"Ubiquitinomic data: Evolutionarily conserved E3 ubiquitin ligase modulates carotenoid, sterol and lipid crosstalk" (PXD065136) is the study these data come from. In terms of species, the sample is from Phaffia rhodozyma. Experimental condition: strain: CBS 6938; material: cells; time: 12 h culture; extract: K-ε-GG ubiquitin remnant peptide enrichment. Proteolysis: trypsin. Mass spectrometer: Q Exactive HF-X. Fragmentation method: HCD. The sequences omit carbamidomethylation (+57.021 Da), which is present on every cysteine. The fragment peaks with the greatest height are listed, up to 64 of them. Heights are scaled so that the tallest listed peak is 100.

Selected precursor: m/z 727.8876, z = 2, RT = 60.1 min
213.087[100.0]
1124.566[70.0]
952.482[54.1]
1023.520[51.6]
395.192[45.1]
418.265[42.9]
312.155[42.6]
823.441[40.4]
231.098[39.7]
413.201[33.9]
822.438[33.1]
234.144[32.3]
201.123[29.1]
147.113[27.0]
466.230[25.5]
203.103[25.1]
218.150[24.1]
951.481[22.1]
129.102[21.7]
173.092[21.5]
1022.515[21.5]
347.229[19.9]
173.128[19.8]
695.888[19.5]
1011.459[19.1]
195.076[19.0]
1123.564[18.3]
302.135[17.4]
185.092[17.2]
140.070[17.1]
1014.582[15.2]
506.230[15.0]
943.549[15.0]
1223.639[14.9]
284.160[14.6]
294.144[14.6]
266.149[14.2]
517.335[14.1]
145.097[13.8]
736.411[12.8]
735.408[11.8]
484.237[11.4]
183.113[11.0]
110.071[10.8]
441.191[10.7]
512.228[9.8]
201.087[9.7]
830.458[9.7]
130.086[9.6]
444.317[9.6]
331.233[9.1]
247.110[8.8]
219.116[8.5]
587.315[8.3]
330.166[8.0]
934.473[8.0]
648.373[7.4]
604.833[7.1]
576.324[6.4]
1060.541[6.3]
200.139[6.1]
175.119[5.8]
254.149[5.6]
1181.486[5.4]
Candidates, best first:
1. M(ox)VGHAIEAADILAK (99%)
PTMs: oxidation on M1
Chemical formula: C63H107N17O20S
Precursor mass error: +0.5 ppm
Explained intensity: 26%
Bond coverage: 10 of 13
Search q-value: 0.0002
Ions assigned: b8 2+ = 413.201 | y2-NH3 = 201.123 | y1 = 147.113 | y2 = 218.150 | y1-H2O = 129.102 | prec-CH4SO 2+ = 695.888 | b10 = 1011.459 | y10 = 1014.582 | b10 2+ = 506.230 | y9 = 943.549 | b2-CH4SO = 183.113 | Imm-H = 110.071 | b4 = 441.191 | b5 = 512.228 | y8 = 830.458 | y1-NH3 = 130.086 | y4 = 444.317 | y3 = 331.233 | b2 = 247.110 | a2 = 219.116 | y12 2+ = 604.833 | y11 2+ = 576.324 | b11-CH4SO = 1060.541 | y2-H2O = 200.139
Apparently also in the isolation window: ETVTAESSMVALSK (2+), giving b2 = 231.098 | y2 = 234.144 | b3 = 330.166 | y3 = 347.229 | y4 = 418.265 | y5 = 517.335 | y6 = 648.373 | y7 = 735.408 | y8 = 822.438 | y9 = 951.481 | y10 = 1022.515 | y11 = 1123.564